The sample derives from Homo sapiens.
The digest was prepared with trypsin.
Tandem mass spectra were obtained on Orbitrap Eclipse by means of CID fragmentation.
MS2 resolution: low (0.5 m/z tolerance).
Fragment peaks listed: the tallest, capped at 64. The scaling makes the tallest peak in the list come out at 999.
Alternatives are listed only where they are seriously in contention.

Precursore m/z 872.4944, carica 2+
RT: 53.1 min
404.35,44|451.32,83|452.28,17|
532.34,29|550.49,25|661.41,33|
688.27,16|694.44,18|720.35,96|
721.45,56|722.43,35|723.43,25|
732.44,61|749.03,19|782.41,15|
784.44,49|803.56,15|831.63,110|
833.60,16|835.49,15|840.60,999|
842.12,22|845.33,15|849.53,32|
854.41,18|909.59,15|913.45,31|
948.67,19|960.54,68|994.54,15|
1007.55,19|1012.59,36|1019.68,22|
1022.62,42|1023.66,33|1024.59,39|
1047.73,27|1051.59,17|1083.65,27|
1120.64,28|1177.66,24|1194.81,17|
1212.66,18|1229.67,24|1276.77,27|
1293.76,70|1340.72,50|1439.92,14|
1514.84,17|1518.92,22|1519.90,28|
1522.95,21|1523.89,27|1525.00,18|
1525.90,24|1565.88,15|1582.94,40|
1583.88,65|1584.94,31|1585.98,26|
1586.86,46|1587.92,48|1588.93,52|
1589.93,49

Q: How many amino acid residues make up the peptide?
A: 10 residues in total.

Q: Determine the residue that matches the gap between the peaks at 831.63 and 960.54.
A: It works out to 128.91, which fits glutamate (E) (residue mass 129.04).

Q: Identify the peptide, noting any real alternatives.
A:
* [TMTpro]-VQEAVESM[Oxidation]VK[TMTpro] | 0.99

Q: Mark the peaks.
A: 831.63 -> b5; 451.32 -> y1; 1293.76 -> b9; 960.54 -> b6; 732.44 -> b4; 1340.72 -> y9; 784.44 -> y4; 404.35 -> b1; 1012.59 -> y6; 661.41 -> b3; 913.45 -> y5; 532.34 -> b2; 1047.73 -> b7; 1083.65 -> y7; 1276.77 -> b9-17; 550.49 -> y2; 1177.66 -> b8-17; 1019.68 -> a7; 452.28 -> y1+i; 994.54 -> y6-18

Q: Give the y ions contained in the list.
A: y1, y2, y4, y5, y6, y7 and y9.

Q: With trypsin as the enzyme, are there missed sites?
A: It has none.